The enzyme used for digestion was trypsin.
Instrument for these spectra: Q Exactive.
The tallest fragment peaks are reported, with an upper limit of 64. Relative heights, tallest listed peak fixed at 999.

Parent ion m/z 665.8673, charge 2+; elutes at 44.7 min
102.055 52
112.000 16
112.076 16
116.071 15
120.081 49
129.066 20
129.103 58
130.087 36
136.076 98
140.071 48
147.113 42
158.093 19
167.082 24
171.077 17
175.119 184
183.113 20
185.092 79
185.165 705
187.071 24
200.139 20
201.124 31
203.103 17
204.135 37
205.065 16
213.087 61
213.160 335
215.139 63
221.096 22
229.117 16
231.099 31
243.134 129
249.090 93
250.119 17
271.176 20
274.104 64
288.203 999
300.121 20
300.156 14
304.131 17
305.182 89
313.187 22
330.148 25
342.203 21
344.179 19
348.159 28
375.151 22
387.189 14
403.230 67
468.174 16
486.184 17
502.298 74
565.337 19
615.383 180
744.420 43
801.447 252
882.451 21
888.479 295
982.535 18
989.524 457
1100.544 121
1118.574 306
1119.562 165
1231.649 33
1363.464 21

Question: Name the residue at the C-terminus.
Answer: R, that is, arginine.

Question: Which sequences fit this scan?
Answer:
1. VLETSGELVDIR - near certain

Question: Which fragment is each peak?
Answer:
imm(E)	102.055
y1-NH3	158.093
y1	175.119
a2	185.165
GE internal	187.071
DI-CO internal	201.124
ET-CO internal	203.103
ET-H2O internal	213.087
b2	213.160
LE-CO internal	215.139
DI internal	229.117
ET internal	231.099
LE internal	243.134
y2-NH3	271.176
SGE internal	274.104
y2	288.203
GEL internal	300.156
b3	342.203
LET internal	344.179
ETSG internal	375.151
SGEL internal	387.189
y3	403.230
y4	502.298
y5	615.383
y6	744.420
y7	801.447
y8	888.479
y9	989.524
y10	1118.574
y11	1231.649

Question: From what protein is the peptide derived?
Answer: TPR protein (TPE_1900, S6A8T2, Treponema pedis), residues 207 to 218.